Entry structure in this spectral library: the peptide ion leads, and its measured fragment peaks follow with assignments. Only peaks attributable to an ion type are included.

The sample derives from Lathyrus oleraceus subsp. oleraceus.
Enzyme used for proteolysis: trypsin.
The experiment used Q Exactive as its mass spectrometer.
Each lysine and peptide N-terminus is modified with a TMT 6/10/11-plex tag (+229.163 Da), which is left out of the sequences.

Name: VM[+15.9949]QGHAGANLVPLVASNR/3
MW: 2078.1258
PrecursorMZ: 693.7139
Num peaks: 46
110.072 382 imm. H
158.092 54 y1-NH3
175.119 153 y1
183.149 179 int(PL-CO)
186.087 41 int(QG)
211.144 286 int(PL)
230.170 150 cleaved tag
243.109 34 int(GAN)
272.135 57 y2-NH3
289.162 35 y2
301.244 162 a1
310.212 186 int(LVP)
314.146 59 int(AGAN)
329.239 77 b1
376.193 35 y3
381.249 66 int(PLVA)
412.276 43 b2-CH4SO
430.204 68 y4-NH3
447.231 66 y4
476.275 68 b2
540.334 112 b3-CH4SO
546.299 107 y5
597.356 351 b4-CH4SO
604.331 59 b3
659.382 70 y6
661.354 235 b4
734.416 419 b5-CH4SO
738.424 34 y7-H2O
739.409 97 y7-NH3
756.436 999 y7
770.417 710 a5
798.414 650 b5
805.451 229 b6-CH4SO
855.509 135 y8
862.472 404 b7-CH4SO
869.449 268 b6
926.470 446 b7
933.509 164 b8-CH4SO
968.582 40 y9
997.510 252 b8
1047.553 558 b9-CH4SO
1082.628 48 y10
1083.555 130 a9
1111.551 608 b9
1224.635 83 b10
1281.726 77 y13
How sure: 99%